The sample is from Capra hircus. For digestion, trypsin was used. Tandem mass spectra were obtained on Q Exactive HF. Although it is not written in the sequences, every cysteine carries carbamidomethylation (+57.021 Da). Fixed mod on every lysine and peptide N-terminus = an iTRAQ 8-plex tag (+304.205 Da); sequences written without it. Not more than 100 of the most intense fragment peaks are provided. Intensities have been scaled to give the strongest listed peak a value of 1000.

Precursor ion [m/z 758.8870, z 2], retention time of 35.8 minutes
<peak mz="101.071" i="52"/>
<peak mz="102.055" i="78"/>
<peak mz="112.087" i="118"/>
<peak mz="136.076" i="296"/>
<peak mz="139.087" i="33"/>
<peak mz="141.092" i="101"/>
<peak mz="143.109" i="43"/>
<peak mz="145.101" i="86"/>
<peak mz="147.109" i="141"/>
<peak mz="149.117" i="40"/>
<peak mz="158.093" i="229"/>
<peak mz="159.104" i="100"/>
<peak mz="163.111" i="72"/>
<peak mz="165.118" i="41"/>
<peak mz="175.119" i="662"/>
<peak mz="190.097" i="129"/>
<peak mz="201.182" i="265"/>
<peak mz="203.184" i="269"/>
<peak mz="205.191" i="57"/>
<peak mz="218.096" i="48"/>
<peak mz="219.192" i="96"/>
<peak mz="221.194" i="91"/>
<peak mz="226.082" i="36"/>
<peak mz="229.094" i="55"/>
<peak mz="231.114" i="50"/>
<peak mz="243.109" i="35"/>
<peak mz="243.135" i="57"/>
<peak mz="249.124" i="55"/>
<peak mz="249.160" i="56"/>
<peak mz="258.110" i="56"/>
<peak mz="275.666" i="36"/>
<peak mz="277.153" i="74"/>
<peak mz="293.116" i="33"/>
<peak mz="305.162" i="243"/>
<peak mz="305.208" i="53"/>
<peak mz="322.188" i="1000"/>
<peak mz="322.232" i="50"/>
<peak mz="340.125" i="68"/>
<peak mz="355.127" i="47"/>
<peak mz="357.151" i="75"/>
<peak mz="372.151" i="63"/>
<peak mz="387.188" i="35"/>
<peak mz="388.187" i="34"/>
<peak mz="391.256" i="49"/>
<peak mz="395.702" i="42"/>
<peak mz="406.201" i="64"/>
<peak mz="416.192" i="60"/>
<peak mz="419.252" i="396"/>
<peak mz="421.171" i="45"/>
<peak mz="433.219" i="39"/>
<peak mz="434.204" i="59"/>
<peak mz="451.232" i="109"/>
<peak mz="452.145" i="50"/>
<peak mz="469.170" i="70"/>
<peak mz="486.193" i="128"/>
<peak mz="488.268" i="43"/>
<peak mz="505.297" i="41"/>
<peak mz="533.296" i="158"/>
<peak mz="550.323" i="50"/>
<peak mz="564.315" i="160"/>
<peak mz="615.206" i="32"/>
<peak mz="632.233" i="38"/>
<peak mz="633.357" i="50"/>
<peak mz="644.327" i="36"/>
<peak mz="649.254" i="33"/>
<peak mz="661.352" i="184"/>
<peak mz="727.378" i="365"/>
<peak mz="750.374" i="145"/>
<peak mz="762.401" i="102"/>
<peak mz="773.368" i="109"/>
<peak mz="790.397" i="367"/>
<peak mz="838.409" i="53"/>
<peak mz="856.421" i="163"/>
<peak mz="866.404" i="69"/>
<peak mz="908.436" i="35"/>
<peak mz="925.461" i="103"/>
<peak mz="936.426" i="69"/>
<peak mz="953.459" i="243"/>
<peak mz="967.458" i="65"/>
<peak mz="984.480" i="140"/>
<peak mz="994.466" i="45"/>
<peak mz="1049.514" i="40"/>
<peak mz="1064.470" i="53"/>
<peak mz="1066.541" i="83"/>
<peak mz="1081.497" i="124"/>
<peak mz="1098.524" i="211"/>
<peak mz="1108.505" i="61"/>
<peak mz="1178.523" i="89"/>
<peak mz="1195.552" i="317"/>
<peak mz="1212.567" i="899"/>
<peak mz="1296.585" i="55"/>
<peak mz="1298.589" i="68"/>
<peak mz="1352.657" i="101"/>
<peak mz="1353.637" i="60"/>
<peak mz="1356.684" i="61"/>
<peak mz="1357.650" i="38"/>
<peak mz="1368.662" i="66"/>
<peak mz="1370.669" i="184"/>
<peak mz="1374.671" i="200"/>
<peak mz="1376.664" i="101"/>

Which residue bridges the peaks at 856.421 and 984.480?
Gap 128.059: glutamine (Q), residue mass 128.059.

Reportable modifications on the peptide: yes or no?
Modifications to report: none.

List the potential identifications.
NNQEYLEFR, near certain

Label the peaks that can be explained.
{"101.071": "immonium Q", "102.055": "immonium E", "112.087": "immonium R-NH3", "136.076": "immonium Y", "158.093": "y1-NH3", "175.119": "y1", "243.109": "int(NQ)", "243.135": "int(LE)", "249.160": "int(YL-CO)", "258.110": "int(QE)", "277.153": "int(YL)", "293.116": "int(EY)", "305.162": "y2-NH3", "322.188": "y2", "372.151": "int(NQE)", "388.187": "int(EYL-H2O)", "391.256": "a1", "406.201": "int(EYL)", "419.252": "b1", "421.171": "int(QEY)", "433.219": "y3-H2O", "434.204": "y3-NH3", "451.232": "y3", "505.297": "a2", "533.296": "b2", "564.315": "y4", "633.357": "a3", "644.327": "b3-NH3", "661.352": "b3", "727.378": "y5", "750.374": "parent-NH3^2", "762.401": "a4", "773.368": "b4-NH3", "790.397": "b4", "838.409": "y6-H2O", "856.421": "y6", "936.426": "b5-NH3", "953.459": "b5", "967.458": "y7-NH3", "984.480": "y7", "1049.514": "b6-NH3", "1066.541": "b6", "1081.497": "y8-NH3", "1098.524": "y8"}